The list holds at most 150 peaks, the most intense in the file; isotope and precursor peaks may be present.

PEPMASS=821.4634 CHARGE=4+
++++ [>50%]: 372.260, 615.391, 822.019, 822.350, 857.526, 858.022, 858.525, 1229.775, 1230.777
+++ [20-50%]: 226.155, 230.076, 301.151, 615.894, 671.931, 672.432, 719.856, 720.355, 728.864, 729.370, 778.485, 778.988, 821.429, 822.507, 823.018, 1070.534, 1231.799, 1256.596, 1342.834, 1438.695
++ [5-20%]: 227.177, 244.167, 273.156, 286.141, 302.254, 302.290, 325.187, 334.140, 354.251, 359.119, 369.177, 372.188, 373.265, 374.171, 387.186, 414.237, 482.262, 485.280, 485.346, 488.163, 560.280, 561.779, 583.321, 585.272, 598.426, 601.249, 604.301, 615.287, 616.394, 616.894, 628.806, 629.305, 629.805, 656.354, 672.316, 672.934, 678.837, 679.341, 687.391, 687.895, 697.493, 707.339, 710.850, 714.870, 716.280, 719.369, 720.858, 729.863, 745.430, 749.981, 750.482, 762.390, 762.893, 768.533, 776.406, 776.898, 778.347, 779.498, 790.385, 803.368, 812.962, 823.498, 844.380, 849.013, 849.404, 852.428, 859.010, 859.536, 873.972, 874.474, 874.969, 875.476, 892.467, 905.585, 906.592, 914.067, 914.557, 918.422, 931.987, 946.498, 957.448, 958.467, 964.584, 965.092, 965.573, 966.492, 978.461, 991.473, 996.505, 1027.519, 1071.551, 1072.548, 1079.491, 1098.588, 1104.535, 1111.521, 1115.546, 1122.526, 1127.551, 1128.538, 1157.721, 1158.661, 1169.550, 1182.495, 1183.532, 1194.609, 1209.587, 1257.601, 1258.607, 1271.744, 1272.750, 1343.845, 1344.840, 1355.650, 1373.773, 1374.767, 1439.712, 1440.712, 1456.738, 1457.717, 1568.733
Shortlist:
  NDEELN[Deamidated]KLLGEVTIASGGVLPNIHAVLLPKK (98%)
PTMs: deamidation on N6
Molecular formula: C147H248N38O46
Theoretical neutral mass: 3281.8235 Da
Precursor mass error: +0.3 ppm
Explained intensity: 60%
Bonds covered: 23 of 30
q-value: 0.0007
Peak labels:
- y3, 372.260
- y4, 485.346
- y5, 598.426
- y6, 697.493
- y7, 768.533
- y8, 905.585
- y11, 1229.775
- y11^2, 615.391
- y12, 1342.834
- y12^2, 671.931
- y14^2, 749.981
- y15^2, 778.485
- y17^2, 857.526
- y18^2, 914.067
- y19^2, 964.584
- b2, 230.076
- b3, 359.119
- b4, 488.163
- b5, 601.249
- b6, 716.280
- b7, 844.380
- b8, 957.448
- b9, 1070.534
- b10, 1127.551
- b11, 1256.596
- b11^2, 628.806
- b12, 1355.650
- b13, 1456.738
- b13^2, 728.864
- b20^2, 1027.519
- y3-18, 354.251
- y17-17^2, 849.013
- b13-18, 1438.695
- b13-18^2, 719.856
- b14-18^2, 776.406
- b14-17^2, 776.898
- internal PK, 226.155
- internal LL, 227.177
- internal GEV, 286.141
- internal SGGV, 301.151
- internal LPN, 325.187
- internal GEVT, 387.186
- y3 M+1, 373.265
- y11^2 M+1, 615.894
- y11^2 M+2, 616.394
- y11^2 M+3, 616.894
- b11^2 M+1, 629.305
- b11^2 M+2, 629.805
- y12^2 M+1, 672.432
- y12^2 M+2, 672.934
- b13-18^2 M+1, 720.355
- b13-18^2 M+2, 720.858
- b13^2 M+1, 729.370
- y14^2 M+1, 750.482
- y15^2 M+1, 778.988
- y17^2 M+1, 858.022
- y17^2 M+2, 858.525
- y8 M+1, 906.592
- y19^2 M+1, 965.092
- y11 M+1, 1230.777
- b11 M+1, 1257.601
- b11 M+2, 1258.607
- y12 M+1, 1343.845
- y12 M+2, 1344.840

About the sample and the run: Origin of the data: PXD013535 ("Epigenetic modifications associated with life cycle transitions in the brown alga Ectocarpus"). The sample was taken from Ectocarpus siliculosus. The sample: strain: Ec32; material: histones from isolated nuclei; extract: acid-extracted histones, SDS-PAGE gel band, protease digest. The protease used was trypsin. Precursors were fragmented using HCD; instrument: Q Exactive HF-X.